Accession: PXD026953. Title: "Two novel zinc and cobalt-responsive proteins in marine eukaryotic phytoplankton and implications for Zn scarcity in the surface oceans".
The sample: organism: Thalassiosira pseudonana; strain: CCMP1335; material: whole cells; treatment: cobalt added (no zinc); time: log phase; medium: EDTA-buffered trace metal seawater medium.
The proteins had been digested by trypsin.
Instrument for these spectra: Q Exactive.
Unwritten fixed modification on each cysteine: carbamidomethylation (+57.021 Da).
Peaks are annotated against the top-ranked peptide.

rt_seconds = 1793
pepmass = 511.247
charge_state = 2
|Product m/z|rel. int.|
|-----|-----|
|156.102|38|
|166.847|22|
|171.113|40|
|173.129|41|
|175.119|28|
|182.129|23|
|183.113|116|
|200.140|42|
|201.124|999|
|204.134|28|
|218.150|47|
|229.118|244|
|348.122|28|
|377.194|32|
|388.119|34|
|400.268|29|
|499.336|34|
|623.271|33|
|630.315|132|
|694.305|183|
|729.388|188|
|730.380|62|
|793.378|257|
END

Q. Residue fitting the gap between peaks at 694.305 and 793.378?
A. Spacing 99.073 -> valine (V), residue mass 99.068.

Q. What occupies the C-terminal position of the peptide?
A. Lysine, K.

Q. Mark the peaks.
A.
| m/z | ion |
|---|---|
| 201.124 | a2 |
| 793.378 | y7 |
| 229.118 | b2 |
| 694.305 | y6 |
| 218.150 | y2 |
| 200.140 | y2-H2O |
| 171.113 | int(VA) |
| 623.271 | y5 |
| 348.122 | int(AEM[+15.9949]) |

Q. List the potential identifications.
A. DIVAEM[+15.9949]EAK
Certainty: 0.99
Lower-ranked matches: none found

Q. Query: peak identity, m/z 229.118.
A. Peak at m/z 229.118, assigned b2: the first 2 residues (DI), charge 1+.

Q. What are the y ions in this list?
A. y2, y5, y6 and y7.